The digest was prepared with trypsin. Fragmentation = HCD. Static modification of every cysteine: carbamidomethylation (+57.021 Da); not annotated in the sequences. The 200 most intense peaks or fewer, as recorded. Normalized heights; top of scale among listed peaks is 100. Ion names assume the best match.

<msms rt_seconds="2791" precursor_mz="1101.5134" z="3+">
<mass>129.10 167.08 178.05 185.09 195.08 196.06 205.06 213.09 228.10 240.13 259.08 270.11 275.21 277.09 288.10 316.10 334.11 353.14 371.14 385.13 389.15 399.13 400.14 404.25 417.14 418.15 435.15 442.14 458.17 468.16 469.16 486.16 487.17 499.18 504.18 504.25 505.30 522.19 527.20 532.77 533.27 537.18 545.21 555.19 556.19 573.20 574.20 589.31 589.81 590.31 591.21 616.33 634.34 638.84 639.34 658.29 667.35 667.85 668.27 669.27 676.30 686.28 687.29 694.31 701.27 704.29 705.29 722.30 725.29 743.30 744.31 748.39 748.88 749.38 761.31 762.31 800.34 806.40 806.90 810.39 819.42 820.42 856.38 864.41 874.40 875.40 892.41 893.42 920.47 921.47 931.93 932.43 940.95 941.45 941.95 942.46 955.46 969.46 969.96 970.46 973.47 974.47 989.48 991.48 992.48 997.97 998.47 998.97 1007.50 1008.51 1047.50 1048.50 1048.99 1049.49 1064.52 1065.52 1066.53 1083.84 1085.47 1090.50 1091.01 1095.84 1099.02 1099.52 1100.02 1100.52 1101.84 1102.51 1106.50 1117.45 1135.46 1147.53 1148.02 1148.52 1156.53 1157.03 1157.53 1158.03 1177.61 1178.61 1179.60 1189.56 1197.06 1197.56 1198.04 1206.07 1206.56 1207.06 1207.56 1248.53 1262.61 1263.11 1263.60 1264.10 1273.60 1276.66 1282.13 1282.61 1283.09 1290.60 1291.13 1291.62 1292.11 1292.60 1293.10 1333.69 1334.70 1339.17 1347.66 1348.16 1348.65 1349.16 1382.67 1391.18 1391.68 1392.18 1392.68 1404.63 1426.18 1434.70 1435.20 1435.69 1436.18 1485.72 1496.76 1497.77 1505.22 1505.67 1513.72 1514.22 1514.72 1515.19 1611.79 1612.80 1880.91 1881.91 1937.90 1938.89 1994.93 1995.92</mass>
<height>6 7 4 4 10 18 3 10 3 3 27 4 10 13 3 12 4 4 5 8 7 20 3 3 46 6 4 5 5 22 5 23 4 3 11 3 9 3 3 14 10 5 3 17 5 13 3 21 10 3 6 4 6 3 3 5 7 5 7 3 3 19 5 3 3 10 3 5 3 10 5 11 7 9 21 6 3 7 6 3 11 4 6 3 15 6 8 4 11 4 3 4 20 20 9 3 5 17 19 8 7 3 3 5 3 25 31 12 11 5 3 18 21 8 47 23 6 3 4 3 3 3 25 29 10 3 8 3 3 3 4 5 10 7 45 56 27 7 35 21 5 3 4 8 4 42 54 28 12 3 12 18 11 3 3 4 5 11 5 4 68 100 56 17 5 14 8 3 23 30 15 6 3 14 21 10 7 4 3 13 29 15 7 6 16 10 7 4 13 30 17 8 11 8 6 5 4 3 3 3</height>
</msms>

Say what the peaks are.
m/z 275.21: y2 +KK
m/z 404.25: y3 +E
m/z 505.30: y4 +T
m/z 634.34: y5 +E
m/z 748.39: y6 +N
m/z 819.42: y7 +A
m/z 920.47: y8 +T
m/z 1007.50: y9 +S
m/z 504.25: y9^2+
m/z 1064.52: y10 +G
m/z 532.77: y10^2+
m/z 1177.61: y11 +L
m/z 589.31: y11^2+
m/z 1276.66: y12 +V
m/z 638.84: y12^2+
m/z 1333.69: y13 +G
m/z 667.35: y13^2+
m/z 1496.76: y14 +Y
m/z 748.88: y14^2+
m/z 1611.79: y15 +D
m/z 806.40: y15^2+
m/z 1880.91: y18 +PGD
m/z 940.95: y18^2+
m/z 1937.90: y19 +G
m/z 969.46: y19^2+
m/z 1994.93: y20 +G
m/z 997.97: y20^2+
m/z 1048.50: y21^2+ +T
m/z 1099.02: y22^2+ +T
m/z 1156.53: y23^2+ +D
m/z 1206.07: y24^2+ +V
m/z 1262.61: y25^2+ +L
m/z 1291.13: y26^2+ +G
m/z 1347.66: y27^2+ +L
m/z 1391.18: y28^2+ +S
m/z 1434.70: y29^2+ +S
m/z 1513.72: y31^2+ +GT
m/z 277.09: b2 +EM(ox)
m/z 334.11: b3 +G
m/z 435.15: b4 +T
m/z 522.19: b5 +S
m/z 722.30: b7 +SL
m/z 892.41: b9 +GL
m/z 991.48: b10 +V
m/z 1106.50: b11 +D
m/z 129.10: y1-18
m/z 616.33: y5-18
m/z 989.48: y9-18
m/z 1047.50: y10-17
m/z 931.93: y18-18^2+
m/z 1090.50: y22-17^2+
m/z 1147.53: y23-18^2+
m/z 1148.02: y23-17^2+
m/z 1197.06: y24-18^2+
m/z 1197.56: y24-17^2+
m/z 1282.13: y26-18^2+
m/z 1282.61: y26-17^2+
m/z 1382.67: y28-17^2+
m/z 1426.18: y29-17^2+
m/z 1505.22: y31-17^2+
m/z 213.09: b2-64
m/z 259.08: b2-18
m/z 270.11: b3-64
m/z 316.10: b3-18
m/z 417.14: b4-18
m/z 504.18: b5-18
m/z 591.21: b6-18
m/z 704.29: b7-18
m/z 761.31: b8-18
m/z 874.40: b9-18
m/z 973.47: b10-18
m/z 1189.56: b12-18
m/z 1290.60: b13-18
m/z 1404.63: b15-18
m/z 694.31: a7
m/z 1095.84: precursor-17^3+
m/z 205.06: internal M(ox)G
m/z 385.13: internal PGDD
m/z 418.15: b4-18 isotope
m/z 533.27: y10^2+ isotope
m/z 589.81: y11^2+ isotope
m/z 590.31: y11^2+ 2nd isotope
m/z 639.34: y12^2+ isotope
m/z 667.85: y13^2+ isotope
m/z 705.29: b7-18 isotope
m/z 749.38: y14^2+ isotope
m/z 762.31: b8-18 isotope
m/z 806.90: y15^2+ isotope
m/z 875.40: b9-18 isotope
m/z 893.42: b9 isotope
m/z 921.47: y8 isotope
m/z 932.43: y18-18^2+ isotope
m/z 941.45: y18^2+ isotope
m/z 941.95: y18^2+ 2nd isotope
m/z 942.46: y18^2+ 3rd isotope
m/z 969.96: y19^2+ isotope
m/z 970.46: y19^2+ 2nd isotope
m/z 992.48: b10 isotope
m/z 998.47: y20^2+ isotope
m/z 998.97: y20^2+ 2nd isotope
m/z 1008.51: y9 isotope
m/z 1048.99: y21^2+ isotope
m/z 1049.49: y21^2+ 2nd isotope
m/z 1065.52: y10 isotope
m/z 1066.53: y10 2nd isotope
m/z 1091.01: y22-17^2+ isotope
m/z 1099.52: y22^2+ isotope
m/z 1100.02: y22^2+ 2nd isotope
m/z 1100.52: y22^2+ 3rd isotope
m/z 1148.52: y23-17^2+ isotope
m/z 1157.03: y23^2+ isotope
m/z 1157.53: y23^2+ 2nd isotope
m/z 1158.03: y23^2+ 3rd isotope
m/z 1178.61: y11 isotope
m/z 1206.56: y24^2+ isotope
m/z 1207.06: y24^2+ 2nd isotope
m/z 1207.56: y24^2+ 3rd isotope
m/z 1263.11: y25^2+ isotope
m/z 1291.62: y26^2+ isotope
m/z 1292.11: y26^2+ 2nd isotope
m/z 1292.60: y26^2+ 3rd isotope
m/z 1334.70: y13 isotope
m/z 1348.16: y27^2+ isotope
m/z 1348.65: y27^2+ 2nd isotope
m/z 1349.16: y27^2+ 3rd isotope
m/z 1391.68: y28^2+ isotope
m/z 1392.18: y28^2+ 2nd isotope
m/z 1392.68: y28^2+ 3rd isotope
m/z 1435.20: y29^2+ isotope
m/z 1435.69: y29^2+ 2nd isotope
m/z 1436.18: y29^2+ 3rd isotope
m/z 1497.77: y14 isotope
m/z 1514.22: y31^2+ isotope
m/z 1514.72: y31^2+ 2nd isotope
m/z 1612.80: y15 isotope
m/z 1881.91: y18 isotope
m/z 1938.89: y19 isotope
m/z 1995.92: y20 isotope

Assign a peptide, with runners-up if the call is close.
EM(ox)GTSSLGLVDTTGGPGDDYGVLGSTANETEKK, probability 0.99

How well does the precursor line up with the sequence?
Compared with the calculated m/z (1101.5121), the error amounts to +1.2 ppm.

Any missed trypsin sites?
The missed-cleavage count is 1, with no cut after K32.